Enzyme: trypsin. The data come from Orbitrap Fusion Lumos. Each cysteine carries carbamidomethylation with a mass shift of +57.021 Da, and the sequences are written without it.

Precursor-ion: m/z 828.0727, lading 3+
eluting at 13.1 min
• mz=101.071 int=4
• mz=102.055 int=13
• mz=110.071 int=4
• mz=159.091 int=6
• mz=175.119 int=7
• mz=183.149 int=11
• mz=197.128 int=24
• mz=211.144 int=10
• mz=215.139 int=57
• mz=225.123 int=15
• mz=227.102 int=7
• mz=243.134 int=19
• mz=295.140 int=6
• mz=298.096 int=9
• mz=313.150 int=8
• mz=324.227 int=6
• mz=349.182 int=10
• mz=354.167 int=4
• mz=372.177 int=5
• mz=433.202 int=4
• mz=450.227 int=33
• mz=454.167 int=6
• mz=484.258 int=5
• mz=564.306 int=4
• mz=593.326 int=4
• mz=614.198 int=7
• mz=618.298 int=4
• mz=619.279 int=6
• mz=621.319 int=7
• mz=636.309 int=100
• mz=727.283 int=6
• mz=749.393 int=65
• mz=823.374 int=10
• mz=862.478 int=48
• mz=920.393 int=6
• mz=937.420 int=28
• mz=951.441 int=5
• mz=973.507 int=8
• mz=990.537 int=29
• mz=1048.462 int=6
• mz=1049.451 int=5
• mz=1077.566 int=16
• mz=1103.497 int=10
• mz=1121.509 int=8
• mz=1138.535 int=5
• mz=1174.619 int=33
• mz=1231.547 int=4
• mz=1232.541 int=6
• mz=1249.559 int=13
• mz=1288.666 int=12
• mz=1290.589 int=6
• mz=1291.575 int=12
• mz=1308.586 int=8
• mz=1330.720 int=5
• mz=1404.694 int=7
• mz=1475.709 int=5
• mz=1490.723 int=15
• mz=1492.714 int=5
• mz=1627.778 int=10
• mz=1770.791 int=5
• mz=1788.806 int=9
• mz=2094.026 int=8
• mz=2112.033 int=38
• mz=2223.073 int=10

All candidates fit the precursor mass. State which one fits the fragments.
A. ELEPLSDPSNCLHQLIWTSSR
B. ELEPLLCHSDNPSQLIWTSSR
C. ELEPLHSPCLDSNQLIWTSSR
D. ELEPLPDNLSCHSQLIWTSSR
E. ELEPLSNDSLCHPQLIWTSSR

ELEPLLCHSDNPSQLIWTSSR, candidate B. Count the b and y ions that match: 10 for A, 15 for B, 10 for C, 10 for D and 9 for E.

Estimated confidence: secure, 99%
Peak annotations: 101.071 -> immonium Q, 102.055 -> a1, 110.071 -> immonium H, 159.091 -> immonium W, 175.119 -> y1, 183.149 -> internal PL-CO, 211.144 -> internal PL, 215.139 -> a2, 225.123 -> b2-H2O, 227.102 -> internal EP, 243.134 -> b2, 295.140 -> internal PSQ-H2O, 298.096 -> internal CH, 313.150 -> internal PSQ, 324.227 -> internal PLL, 349.182 -> y3, 354.167 -> b3-H2O, 372.177 -> b3, 433.202 -> y4-NH3, 450.227 -> y4, 454.167 -> internal HSDN, 484.258 -> internal PLLC, 564.306 -> b5-H2O, 618.298 -> y5-H2O, 619.279 -> y5-NH3, 621.319 -> internal PLLCH, 636.309 -> y5, 749.393 -> y6, 862.478 -> y7, 973.507 -> y8-NH3, 990.537 -> y8, 1077.566 -> y9, 1174.619 -> y10, 1288.666 -> y11, 1308.586 -> b11, 1490.723 -> y13, 1627.778 -> y14, 1770.791 -> y15-NH3